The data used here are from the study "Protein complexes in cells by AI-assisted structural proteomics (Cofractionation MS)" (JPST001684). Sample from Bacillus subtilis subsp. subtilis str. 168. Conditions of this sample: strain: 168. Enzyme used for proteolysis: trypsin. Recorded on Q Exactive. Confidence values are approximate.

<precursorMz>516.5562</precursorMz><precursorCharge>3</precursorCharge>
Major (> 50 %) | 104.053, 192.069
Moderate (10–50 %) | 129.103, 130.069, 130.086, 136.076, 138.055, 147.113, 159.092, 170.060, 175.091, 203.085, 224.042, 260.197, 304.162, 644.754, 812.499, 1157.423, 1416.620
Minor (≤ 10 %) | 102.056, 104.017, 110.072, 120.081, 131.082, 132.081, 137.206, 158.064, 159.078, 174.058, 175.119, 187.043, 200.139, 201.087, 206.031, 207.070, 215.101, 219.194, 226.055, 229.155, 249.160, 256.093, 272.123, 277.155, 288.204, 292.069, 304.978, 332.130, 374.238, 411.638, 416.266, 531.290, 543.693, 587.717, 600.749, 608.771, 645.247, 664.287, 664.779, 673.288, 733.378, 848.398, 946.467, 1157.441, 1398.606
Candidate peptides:
- MAEAYNMPVENIK with a calcium ion in place of two protons (+37.947 Da); the site is not settled (0.90)
Protein match: Trigger factor (tig, P80698); Protein's organism: Bacillus subtilis
Annotation: Imm-E (102.056), Imm-M (104.053), y1-H2O (129.103), y1-NH3 (130.086), Imm-Y (136.076), y1 (147.113), a2 (175.091), b2 (203.085), y2 (260.197), internal AEA (272.123), b3 (332.130), y3 (374.238), y10²⁺ (608.771), y11-H2O²⁺ (664.287), y11-NH3²⁺ (664.779), y11²⁺ (673.288), y12-H2O (1398.606), y12 (1416.620)